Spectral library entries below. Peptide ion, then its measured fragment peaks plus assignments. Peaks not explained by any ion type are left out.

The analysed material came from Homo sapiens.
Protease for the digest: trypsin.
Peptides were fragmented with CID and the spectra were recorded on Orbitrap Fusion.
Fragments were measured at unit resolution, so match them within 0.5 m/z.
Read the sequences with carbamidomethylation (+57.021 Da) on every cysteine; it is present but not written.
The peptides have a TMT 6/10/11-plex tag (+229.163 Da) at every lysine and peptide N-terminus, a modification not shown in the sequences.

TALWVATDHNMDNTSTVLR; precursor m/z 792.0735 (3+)
670.06 = 999 (b10^2+)
644.60 = 961 (y11^2+)
701.40 = 657 (y12^2+ or b4)
1087.34 = 644 (b8)
612.94 = 642 (b9^2+)
1150.26 = 538 (y10)
1036.15 = 529 (y9)
1151.24 = 446 (y10 isotope)
871.34 = 396 (b6)
905.25 = 394 (y8)
752.35 = 325 (y13^2+)
800.36 = 308 (b5)
735.17 = 257 (b11^2+)
676.24 = 246 (y6)
575.37 = 203 (y5 or y10^2+)
985.44 = 196 (b16-H2O^2+)
ID confidence: secure, 99%

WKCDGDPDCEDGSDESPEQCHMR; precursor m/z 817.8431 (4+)
611.04 = 999 (b6^2+)
957.16 = 476 (y7)
918.93 = 424 (b11^2+ or y15^2+)
716.90 = 401 (y12^2+ or b8^2+)
1024.94 = 362 (y17^2+)
479.29 = 286 (y7^2+)
524.96 = 213 (b4^2+)
796.55 = 187 (b9^2+)
861.25 = 164 (b10^2+)
1048.74 = 160 (b14^2+)
1044.05 = 160 (y8)
1147.27 = 135 (b16-H2O^2+)
990.84 = 135 (b13^2+)
1156.83 = 129 (b16^2+)
958.20 = 121 (y7 isotope)
1113.28 = 118 (b15^2+)
947.40 = 103 (b12^2+)
765.26 = 101 (y13-H2O^2+)
603.18 = 93 (y4)
1220.33 = 91 (b6)
731.10 = 82 (y5)
1015.71 = 64 (y17-H2O^2+)
1173.22 = 60 (y9)
587.27 = 59 (y9^2+)
1221.26 = 52 (b6 isotope)
644.69 = 50 (y10^2+)
ID confidence: secure, 99%

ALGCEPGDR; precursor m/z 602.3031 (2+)
593.60 = 999 (prec-H2O^2+)
760.29 = 695 (b5)
444.16 = 621 (y4)
1029.37 = 378 (b8)
903.08 = 122 (y8)
427.26 = 103 (y4-NH3)
790.17 = 98 (y7)
471.21 = 86 (b3)
301.14 = 82 (b1)
ID confidence: probable, 95%